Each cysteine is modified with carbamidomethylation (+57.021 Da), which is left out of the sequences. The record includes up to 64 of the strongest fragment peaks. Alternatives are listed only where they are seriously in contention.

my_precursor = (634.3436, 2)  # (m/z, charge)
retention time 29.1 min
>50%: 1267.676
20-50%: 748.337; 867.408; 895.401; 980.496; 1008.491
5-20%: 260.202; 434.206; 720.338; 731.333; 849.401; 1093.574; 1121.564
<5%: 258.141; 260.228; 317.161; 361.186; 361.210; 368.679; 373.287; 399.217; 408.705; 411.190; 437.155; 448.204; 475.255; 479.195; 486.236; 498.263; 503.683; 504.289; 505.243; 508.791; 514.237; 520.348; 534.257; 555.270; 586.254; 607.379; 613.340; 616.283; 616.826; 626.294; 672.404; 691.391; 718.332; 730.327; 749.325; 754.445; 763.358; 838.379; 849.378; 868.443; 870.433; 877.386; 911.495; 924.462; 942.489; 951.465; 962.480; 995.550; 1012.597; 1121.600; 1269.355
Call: GANRDFSFIIK - 99%
Calculated mass: 1266.6721 Da | Share of listed intensity explained: 73% | Bonds covered: 7 of 10 | Protein match: Aspartate aminotransferase (aspC, P00509) | Taxon: Escherichia coli | Neutral mass: 1266.673 Da | Stretches of unproven order: G1-R4
Labelled peaks:
y3	373.29
b4	399.22
b8^2	448.20
y8-H2O^2	504.29
b5	514.24
y4	520.35
y5	607.38
a7	720.34
b7-H2O	730.33
b7	748.34
y6	754.45
a8	867.41
b8-H2O	877.39
b8	895.40
a9	980.50
b9	1008.49
a10	1093.57
b10	1121.56
y9-H2O	1121.60
p	1267.68

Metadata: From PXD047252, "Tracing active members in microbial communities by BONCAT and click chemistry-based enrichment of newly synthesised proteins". Organisms in this study: Saccharomyces cerevisiae and Escherichia coli str. K-12 substr. W3110. Sample conditions: extract: newly synthesised protein eluate (amino acid-blocked streptavidin beads). Cleavage enzyme: trypsin. Run on Bruker Daltonics timsTOF series.